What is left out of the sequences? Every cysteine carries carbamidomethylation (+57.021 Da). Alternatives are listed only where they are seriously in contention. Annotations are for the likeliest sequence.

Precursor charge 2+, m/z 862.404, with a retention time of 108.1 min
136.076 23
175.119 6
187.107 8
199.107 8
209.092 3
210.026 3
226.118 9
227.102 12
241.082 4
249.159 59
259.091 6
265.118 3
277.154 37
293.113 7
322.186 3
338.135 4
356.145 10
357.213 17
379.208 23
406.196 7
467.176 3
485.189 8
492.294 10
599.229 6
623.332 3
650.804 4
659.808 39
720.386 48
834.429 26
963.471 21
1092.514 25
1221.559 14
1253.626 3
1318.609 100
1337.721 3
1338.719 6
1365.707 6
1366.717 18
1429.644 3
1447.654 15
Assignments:
175.119,y1 +R
322.186,y2 +F
379.208,y3 +G
492.294,y4 +L
623.332,y5 +M
720.386,y6 +P
834.429,y7 +N
963.471,y8 +E
1092.514,y9 +E
1221.559,y10 +E
1318.609,y11 +P
659.808,y11²⁺
1447.654,y12 +E
277.154,b2 +LY
406.196,b3 +E
650.804,y11-H2O²⁺
1429.644,y12-H2O
249.159,a2
199.107,internal EP-CO
209.092,internal EP-H2O
227.102,internal EP
241.082,internal EE-H2O
259.091,internal EE
265.118,internal YE-CO
293.113,internal YE
338.135,internal EPE-H2O
356.145,internal EPE
485.189,internal EPEE
599.229,internal PEEEN
136.076,immonium Y
Suggested sequence: LYEPEEENPMLGFR
ID confidence: very strong
Close rivals: none
Modifications: none; Monoisotopic mass: 1722.7923 Da; Intensity explained: 88%; Bond coverage: 12 of 13; Source protein: Phosphoenolpyruvate synthase (ppsA, Q02KR1); Protein's organism: Pseudomonas aeruginosa

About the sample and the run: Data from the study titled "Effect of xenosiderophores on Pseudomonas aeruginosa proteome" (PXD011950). Sample: Pseudomonas aeruginosa PAO1. Experimental condition: strain: PAO1; material: cell lysate; medium: iron-starvation medium. The digesting enzyme was trypsin. Analysis was carried out on Q Exactive.